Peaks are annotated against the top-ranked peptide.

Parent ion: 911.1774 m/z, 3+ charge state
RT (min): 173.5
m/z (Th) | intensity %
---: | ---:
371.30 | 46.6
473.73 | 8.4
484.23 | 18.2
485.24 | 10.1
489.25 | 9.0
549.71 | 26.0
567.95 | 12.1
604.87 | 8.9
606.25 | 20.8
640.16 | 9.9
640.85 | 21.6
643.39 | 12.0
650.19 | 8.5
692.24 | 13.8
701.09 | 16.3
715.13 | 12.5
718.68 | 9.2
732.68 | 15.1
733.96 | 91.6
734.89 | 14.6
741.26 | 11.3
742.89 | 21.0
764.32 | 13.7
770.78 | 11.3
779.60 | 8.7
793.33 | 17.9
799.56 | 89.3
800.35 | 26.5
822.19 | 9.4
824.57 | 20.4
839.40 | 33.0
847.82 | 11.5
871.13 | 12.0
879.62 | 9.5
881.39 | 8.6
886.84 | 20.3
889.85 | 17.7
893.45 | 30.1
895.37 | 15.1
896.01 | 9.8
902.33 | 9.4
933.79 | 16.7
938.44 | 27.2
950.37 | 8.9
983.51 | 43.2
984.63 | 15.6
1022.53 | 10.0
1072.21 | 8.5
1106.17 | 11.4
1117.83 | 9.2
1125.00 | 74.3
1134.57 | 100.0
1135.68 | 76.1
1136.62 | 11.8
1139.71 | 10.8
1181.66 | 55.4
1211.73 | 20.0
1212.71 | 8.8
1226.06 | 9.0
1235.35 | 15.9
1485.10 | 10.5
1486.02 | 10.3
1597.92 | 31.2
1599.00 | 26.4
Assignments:
ion	m/z
y3	371.30
y4	484.23
y7	824.57
y8	881.39
y9	938.44
y11	1134.57
y11^2	567.95
b10	1211.73
b12^2	742.89
b13	1597.92
b13^2	799.56
b14^2	847.82
b20^2	1125.00
b12-H2O^2	733.96
b19-H2O^2	1022.53
y11 isotope	1135.68
b10 isotope	1212.71
b13 isotope	1599.00
Possible peptides:
1. [+229.1629]-TDPVTGQLGLSWLPVGGPGWLPVR (confidence 0.90)
Formula: C125[13C]4H200N31[15N]O33; Theoretical neutral mass: 2730.5060 Da; Precursor error: +1.6 ppm; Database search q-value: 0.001; Protein: E3 ubiquitin-protein ligase hectd1 (PAPYR_4559, A0ABQ8UM16); Location: 904-927; Protein's organism: Paratrimastix pyriformis; Measured neutral mass: 2730.510 Da; Order not fixed by the main ion series: T1-L10, S11-W12, P18-W20, P22-R24

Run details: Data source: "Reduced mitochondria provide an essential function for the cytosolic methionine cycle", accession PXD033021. The sample derives from Paratrimastix pyriformis. Sample details: material: cells; tmt channels: differential centrifugation subcellular fractions (LOPIT). For digestion, trypsin was used. The mass spectrometer used was Orbitrap Fusion, with CID as the fragmentation method. Fragment m/z values are accurate only to about 0.5.